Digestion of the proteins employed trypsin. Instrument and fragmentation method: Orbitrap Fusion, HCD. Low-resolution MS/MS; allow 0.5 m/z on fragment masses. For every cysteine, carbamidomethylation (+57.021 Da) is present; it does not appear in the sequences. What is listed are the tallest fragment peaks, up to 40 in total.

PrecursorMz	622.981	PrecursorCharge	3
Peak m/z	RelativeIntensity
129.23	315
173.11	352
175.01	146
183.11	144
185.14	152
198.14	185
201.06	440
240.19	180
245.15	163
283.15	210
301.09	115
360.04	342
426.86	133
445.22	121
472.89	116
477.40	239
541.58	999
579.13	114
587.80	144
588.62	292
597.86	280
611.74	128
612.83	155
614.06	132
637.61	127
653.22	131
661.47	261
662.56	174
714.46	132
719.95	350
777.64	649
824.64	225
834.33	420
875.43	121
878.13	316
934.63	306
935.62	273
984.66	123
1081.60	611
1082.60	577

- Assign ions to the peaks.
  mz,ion
129.23,y1-H2O
173.11,a2
183.11,b2-H2O
201.06,b2
541.58,y9^2
597.86,y10^2
661.47,y6
719.95,y12^2
777.64,y13^2
824.64,y7
834.33,y14^2
984.66,y8
1081.60,y9

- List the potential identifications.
  LSLDDEIPCYGLSTRK
Reliability: almost certain, 99%

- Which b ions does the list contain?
  b2.